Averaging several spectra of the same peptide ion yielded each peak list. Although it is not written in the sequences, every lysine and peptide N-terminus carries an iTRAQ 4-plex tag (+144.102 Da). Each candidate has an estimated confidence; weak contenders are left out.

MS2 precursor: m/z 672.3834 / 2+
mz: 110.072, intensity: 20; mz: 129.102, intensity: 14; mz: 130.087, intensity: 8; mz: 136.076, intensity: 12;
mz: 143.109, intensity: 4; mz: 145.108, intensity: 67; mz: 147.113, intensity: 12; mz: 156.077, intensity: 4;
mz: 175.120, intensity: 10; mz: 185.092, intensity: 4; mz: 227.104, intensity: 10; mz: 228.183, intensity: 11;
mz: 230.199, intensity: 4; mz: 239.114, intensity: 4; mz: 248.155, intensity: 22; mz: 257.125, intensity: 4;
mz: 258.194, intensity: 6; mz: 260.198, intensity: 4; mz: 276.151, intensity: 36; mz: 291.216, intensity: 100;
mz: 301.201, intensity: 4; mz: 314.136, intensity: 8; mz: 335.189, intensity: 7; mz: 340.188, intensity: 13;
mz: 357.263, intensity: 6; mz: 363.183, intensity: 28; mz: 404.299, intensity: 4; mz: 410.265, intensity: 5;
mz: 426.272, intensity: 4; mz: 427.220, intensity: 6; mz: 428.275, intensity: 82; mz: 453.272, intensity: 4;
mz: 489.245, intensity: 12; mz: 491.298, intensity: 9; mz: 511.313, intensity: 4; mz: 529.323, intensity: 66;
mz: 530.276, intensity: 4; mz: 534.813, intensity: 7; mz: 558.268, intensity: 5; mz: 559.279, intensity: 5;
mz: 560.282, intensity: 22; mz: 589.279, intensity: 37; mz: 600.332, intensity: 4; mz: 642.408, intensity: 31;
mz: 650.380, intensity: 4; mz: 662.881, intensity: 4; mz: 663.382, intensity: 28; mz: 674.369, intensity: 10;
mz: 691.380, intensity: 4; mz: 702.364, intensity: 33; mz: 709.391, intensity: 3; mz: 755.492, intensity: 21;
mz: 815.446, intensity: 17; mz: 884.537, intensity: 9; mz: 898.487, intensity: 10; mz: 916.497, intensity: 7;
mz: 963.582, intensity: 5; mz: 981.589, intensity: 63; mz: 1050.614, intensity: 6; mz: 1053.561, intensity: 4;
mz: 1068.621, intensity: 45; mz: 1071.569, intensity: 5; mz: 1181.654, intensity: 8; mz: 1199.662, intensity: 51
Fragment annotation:
291.216 y1
428.275 y2
529.323 y3
642.408 y4
755.492 y5
884.537 y6
981.589 y7
491.298 y7^2+
1068.621 y8
534.813 y8^2+
276.151 b1
363.183 b2
589.279 b4
702.364 b5
815.446 b6
916.497 b7
1053.561 b8
410.265 y2-H2O
511.313 y3-H2O
963.582 y7-H2O
1050.614 y8-H2O
898.487 b7-H2O
248.155 a1
335.189 a2
674.369 a5
663.382 parent-H2O^2+
185.092 internal-SP
227.104 internal-PE
239.114 internal-TH
314.136 internal-SPE
340.188 internal-PEL
427.220 internal-SPEL
453.272 internal-PELL
691.380 internal-PELLTH
110.072 imm(H)
145.108 intact tag
Sequences that fit: {"MSPELLTHK": "99%"}
Share of listed intensity explained: 78%
Cleavages seen: 8 of 8

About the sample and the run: Organism(s): Plasmodium falciparum. Dissociation method: HCD.